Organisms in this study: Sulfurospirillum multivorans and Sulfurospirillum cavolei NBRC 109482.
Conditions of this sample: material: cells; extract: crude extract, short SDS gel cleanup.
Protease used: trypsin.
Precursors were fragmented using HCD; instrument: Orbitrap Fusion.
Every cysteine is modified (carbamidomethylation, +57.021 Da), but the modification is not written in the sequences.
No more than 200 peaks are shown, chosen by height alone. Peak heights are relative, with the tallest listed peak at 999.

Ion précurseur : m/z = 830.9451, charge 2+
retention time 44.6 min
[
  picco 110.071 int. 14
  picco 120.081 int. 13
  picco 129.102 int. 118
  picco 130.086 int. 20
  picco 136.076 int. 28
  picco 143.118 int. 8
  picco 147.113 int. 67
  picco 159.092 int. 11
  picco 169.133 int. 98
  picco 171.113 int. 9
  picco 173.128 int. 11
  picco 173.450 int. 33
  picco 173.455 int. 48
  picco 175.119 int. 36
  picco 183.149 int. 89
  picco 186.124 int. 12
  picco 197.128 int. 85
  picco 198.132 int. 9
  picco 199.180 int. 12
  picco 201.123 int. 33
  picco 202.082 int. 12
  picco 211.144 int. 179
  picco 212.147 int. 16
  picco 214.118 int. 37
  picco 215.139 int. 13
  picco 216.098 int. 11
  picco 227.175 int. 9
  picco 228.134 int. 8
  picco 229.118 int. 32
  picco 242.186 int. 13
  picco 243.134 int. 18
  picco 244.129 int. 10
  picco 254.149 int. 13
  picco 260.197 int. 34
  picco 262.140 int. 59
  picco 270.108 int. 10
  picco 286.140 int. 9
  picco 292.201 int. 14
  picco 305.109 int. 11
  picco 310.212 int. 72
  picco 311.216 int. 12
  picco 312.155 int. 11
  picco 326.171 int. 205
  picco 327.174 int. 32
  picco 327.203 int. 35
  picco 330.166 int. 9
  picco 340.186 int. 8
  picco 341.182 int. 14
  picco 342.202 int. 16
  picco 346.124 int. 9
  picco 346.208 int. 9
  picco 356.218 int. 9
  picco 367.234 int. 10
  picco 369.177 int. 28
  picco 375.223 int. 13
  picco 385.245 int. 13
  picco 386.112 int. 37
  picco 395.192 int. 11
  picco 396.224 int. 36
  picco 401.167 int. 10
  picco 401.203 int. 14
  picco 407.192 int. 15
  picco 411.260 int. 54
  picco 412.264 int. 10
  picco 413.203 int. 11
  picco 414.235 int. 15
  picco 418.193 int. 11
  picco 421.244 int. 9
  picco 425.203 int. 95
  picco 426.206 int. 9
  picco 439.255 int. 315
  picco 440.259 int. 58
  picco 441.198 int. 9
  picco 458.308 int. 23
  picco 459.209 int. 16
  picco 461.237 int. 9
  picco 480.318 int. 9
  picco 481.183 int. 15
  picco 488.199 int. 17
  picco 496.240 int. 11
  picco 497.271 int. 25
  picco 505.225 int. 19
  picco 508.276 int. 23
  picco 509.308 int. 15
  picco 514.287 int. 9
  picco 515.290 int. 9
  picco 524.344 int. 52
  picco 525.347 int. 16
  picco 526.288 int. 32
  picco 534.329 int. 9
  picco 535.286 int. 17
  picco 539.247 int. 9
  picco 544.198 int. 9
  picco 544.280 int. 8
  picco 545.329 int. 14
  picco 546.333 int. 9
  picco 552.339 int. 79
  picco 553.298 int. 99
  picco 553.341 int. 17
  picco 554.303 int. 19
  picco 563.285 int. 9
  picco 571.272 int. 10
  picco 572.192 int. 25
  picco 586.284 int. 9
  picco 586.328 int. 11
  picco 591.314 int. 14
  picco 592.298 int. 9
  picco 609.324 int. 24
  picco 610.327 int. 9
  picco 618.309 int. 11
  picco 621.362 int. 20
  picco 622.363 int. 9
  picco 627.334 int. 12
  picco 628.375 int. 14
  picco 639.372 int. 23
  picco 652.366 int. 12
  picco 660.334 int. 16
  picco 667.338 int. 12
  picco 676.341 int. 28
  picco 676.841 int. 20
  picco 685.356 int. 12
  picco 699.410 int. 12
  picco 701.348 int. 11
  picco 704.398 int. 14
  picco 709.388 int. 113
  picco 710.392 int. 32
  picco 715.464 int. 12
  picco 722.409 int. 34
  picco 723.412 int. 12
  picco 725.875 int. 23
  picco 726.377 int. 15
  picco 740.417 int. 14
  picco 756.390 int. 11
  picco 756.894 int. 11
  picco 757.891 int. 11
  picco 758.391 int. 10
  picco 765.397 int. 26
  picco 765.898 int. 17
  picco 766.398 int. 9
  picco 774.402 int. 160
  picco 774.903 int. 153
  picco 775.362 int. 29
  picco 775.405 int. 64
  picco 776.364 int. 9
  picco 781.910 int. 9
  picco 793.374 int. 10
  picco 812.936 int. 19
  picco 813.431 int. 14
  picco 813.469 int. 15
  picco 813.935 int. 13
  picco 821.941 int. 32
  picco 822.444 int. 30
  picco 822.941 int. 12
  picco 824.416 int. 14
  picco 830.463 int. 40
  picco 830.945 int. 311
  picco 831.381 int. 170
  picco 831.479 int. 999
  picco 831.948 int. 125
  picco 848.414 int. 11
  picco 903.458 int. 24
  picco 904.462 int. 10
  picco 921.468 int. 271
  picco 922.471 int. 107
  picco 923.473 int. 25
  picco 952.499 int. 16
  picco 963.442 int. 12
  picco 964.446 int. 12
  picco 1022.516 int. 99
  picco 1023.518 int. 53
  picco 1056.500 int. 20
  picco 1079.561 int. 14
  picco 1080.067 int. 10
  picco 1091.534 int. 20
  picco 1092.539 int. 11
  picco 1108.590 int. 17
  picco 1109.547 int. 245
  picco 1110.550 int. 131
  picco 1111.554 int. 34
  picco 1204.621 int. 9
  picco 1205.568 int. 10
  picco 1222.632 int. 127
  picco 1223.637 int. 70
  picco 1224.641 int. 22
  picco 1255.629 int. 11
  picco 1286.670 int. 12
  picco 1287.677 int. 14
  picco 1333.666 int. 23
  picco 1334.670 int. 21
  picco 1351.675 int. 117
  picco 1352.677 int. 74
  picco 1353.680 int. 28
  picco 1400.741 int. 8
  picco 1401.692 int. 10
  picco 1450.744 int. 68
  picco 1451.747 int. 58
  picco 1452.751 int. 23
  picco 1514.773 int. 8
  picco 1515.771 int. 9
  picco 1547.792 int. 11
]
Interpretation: LPVELSTPDGVKYDK (confidence 99%)
Modifications: none
Chemical formula: C75H121N17O25
Share of listed intensity explained: 66%
Bond coverage: 14 of 14
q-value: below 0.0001
Protein's organism: Sulfurospirillum multivorans
Order not shown by the fragments: none
Explained peaks: 129.10 y1-H2O | 130.09 y1-NH3 | 136.08 immonium Y | 147.11 y1 | 169.13 internal PV-CO | 173.13 internal LS-CO | 183.15 a2 | 197.13 internal PV | 198.13 internal PV 13C | 201.12 internal LS | 211.14 b2 | 212.15 b2 13C | 215.14 internal EL-CO | 229.12 internal VE | 243.13 internal EL | 244.13 y2-H2O | 262.14 y2 | 270.11 internal PDG | 286.14 internal STP | 292.20 b3-H2O | 310.21 b3 | 311.22 b3 13C | 312.16 internal ELS-H2O | 326.17 internal PVE | 327.17 internal PVE 13C | 330.17 internal ELS | 342.20 internal VEL | 369.18 internal PDGV | 401.17 internal STPD | 407.19 y3-H2O | 411.26 a4 | 412.26 a4 13C | 421.24 b4-H2O | 425.20 y3 | 426.21 y3 13C | 439.26 b4 | 440.26 b4 13C | 461.24 y8 2+ | 497.27 internal PDGVK | 524.34 a5 | 525.35 a5 13C | 526.29 internal PVELS | 534.33 b5-H2O | 535.29 y4-H2O | 552.34 b5 | 553.30 y4 | 553.34 b5 13C | 554.30 y4 13C | 621.36 b6-H2O | 622.36 b6-H2O 13C | 627.33 internal PVELST | 639.37 b6 | 652.37 y5 | 660.33 internal PDGVKY | 667.34 y12-H2O 2+ | 676.34 y12 2+ | 676.84 y12 2+ 13C | 709.39 y6 | 710.39 y6 13C | 722.41 b7-H2O | 723.41 b7-H2O 13C | 725.88 y13 2+ | 726.38 y13 2+ 13C | 740.42 b7 | 765.40 y14-H2O 2+ | 765.90 y14-H2O 2+ 13C | 766.40 y14-H2O 2+ 13C2 | 774.40 y14 2+ | 774.90 y14 2+ 13C | 775.41 y14 2+ 13C2 | 821.94 precursor-H2O 2+ | 822.44 precursor-H2O 2+ 13C | 822.94 precursor-H2O 2+ 13C2 | 824.42 y7 | 830.95 precursor 2+ | 903.46 y8-H2O | 904.46 y8-H2O 13C | 921.47 y8 | 922.47 y8 13C | 923.47 y8 13C2 | 952.50 b9 | 1022.52 y9 | 1023.52 y9 13C | 1091.53 y10-H2O | 1092.54 y10-H2O 13C | 1108.59 b11 | 1109.55 y10 | 1110.55 y10 13C | 1111.55 y10 13C2 | 1204.62 y11-H2O | 1222.63 y11 | 1223.64 y11 13C | 1224.64 y11 13C2 | 1333.67 y12-H2O | 1334.67 y12-H2O 13C | 1351.68 y12 | 1352.68 y12 13C | 1353.68 y12 13C2 | 1450.74 y13 | 1451.75 y13 13C | 1452.75 y13 13C2 | 1514.77 b14 | 1515.77 b14 13C | 1547.79 y14